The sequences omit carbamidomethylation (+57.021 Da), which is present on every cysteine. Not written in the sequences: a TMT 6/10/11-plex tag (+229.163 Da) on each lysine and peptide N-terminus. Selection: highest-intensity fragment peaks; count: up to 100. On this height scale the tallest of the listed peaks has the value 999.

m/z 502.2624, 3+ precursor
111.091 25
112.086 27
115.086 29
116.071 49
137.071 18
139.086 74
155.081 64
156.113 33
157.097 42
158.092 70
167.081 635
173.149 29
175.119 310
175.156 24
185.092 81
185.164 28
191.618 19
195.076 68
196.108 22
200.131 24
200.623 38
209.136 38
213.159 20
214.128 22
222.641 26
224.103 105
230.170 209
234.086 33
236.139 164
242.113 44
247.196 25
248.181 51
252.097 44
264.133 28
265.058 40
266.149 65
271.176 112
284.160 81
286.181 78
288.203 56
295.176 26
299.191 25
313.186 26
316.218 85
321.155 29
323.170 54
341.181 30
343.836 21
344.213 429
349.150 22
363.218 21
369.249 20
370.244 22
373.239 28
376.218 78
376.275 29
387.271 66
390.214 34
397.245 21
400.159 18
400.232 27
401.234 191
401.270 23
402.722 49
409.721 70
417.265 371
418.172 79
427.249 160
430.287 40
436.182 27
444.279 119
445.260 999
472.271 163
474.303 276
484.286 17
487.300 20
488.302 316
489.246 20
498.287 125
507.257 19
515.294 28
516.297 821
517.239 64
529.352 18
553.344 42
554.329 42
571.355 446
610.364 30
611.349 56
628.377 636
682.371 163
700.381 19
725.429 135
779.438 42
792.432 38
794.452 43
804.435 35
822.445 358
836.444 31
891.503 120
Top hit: NTAPS[Phospho]PGPSVIR, 99%
Precursor error: +0.3 ppm
Share of listed intensity explained: 73%
Backbone bonds with an ion: 10 of 11
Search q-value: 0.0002
Species: Homo sapiens
Interpreted peaks:
m/z 445.260: b2+
m/z 516.297: b3+
m/z 628.377: y6+
m/z 167.081: int(PS-H2O)
m/z 571.355: y5+
m/z 344.213: b1+
m/z 417.265: a2+
m/z 488.302: a3+
m/z 175.119: y1+
m/z 474.303: y4+
m/z 230.170: intact tag
m/z 682.371: b5-H3PO4+
m/z 427.249: b2-H2O+
m/z 725.429: y7+
m/z 498.287: b3-H2O+
m/z 891.503: y9-H3PO4+
m/z 271.176: y2-NH3+
m/z 224.103: int(GPS-H2O)
m/z 316.218: a1+
m/z 284.160: int(PSV)
m/z 185.092: int(PS)
m/z 286.181: y5++
m/z 158.092: y1-NH3+
m/z 387.271: y3+
m/z 266.149: int(PSV-H2O)
m/z 155.081: int(PG)
m/z 611.349: y6-NH3+
m/z 288.203: y2+
m/z 242.113: int(GPS)
m/z 794.452: y8-H3PO4+
m/z 554.329: y5-NH3+
m/z 157.097: int(PS-CO)
m/z 553.344: y5-H2O+
m/z 265.058: int(PS[Phospho])
m/z 836.444: b7-H3PO4+
m/z 610.364: y6-H2O+
m/z 341.181: int(GPSV)
m/z 185.164: int(VI-CO)
m/z 112.086: R-NH3 immonium
m/z 370.244: y3-NH3+
m/z 363.218: y7++
m/z 397.245: int(PSVI)
m/z 213.159: int(VI)

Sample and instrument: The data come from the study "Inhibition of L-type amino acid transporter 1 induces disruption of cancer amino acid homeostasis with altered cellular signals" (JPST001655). Organism(s): Homo sapiens. Experimental condition: material: biliary tract cancer cells; strain: KKU-100; time: 15 min; extract: Fe(III)-IMAC phosphopeptide enrichment. Enzyme used for proteolysis: trypsin. Run on Q Exactive.